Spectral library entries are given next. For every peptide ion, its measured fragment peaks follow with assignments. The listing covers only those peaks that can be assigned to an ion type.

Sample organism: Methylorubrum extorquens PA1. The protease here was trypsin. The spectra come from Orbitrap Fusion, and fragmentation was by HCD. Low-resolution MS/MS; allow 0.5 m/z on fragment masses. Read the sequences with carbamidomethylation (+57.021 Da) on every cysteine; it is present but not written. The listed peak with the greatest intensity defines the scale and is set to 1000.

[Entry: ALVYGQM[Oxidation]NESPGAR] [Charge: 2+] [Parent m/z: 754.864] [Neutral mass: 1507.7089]
# mz,rel_int,annotation
136.1,231,imm Y
157.1,311,a2 or y1-H2O
185.2,973,b2
284.2,1000,b3
400.3,888,y4
487.4,665,y5
532.0,163,y10(2+)
613.4,834,y11(2+)
616.5,234,y6
632.6,114,b6
663.1,445,y12(2+)
719.6,146,y13(2+)
730.5,277,y7
746.1,252,prec-H2O(2+)
877.5,313,y8
893.6,182,b8
1005.6,146,y9
1062.6,530,y10
1063.8,92,y10 iso1
1225.7,359,y11
//
Confidence in the match: secure, 99%

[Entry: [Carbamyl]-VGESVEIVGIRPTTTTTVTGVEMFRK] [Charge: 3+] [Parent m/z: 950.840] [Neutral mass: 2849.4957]
# mz,rel_int,annotation
115.2,163,a1
143.1,150,b1
200.1,135,b2
286.1,67,y2-NH3
329.1,207,b3
398.2,142,b4-H2O
416.3,87,b4
433.8,68,y7(2+)
484.2,109,y8(2+)
497.2,334,b5-H2O
515.4,54,b5
534.0,70,y9(2+)
644.5,239,b6
757.6,120,b7
856.7,64,b8
866.7,229,y7
913.3,272,y16(2+) or b9
967.6,138,y8
970.0,141,y17(2+)
998.4,1000,y18(2+)
1048.0,492,y19(2+)
1104.4,458,y20(2+)
1169.0,798,y21(2+)
1182.8,91,b11
1218.5,378,y22(2+)
1262.8,89,b12-NH3
1355.1,308,y25(2+)
//
Confidence in the match: probable, 85%

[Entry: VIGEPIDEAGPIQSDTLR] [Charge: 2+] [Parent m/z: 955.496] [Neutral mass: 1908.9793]
# mz,rel_int,annotation
175.1,85,y1
185.2,260,a2
213.2,134,b2
270.2,256,b3
371.2,157,a4 or y3-H2O
399.3,184,b4
486.4,92,y4-H2O
496.3,114,b5
504.4,66,y4
591.3,92,y5
609.3,70,b6
708.1,56,y13(2+)
719.5,89,y6
756.6,1000,y14(2+)
849.6,142,y16(2+)
906.2,101,y17(2+)
929.6,157,y8
981.6,80,b10
986.7,501,y9
987.7,88,y9 iso1
1057.8,138,y10
1186.8,62,y11
1301.8,200,y12
1512.0,110,y14
//
Confidence in the match: secure, 99%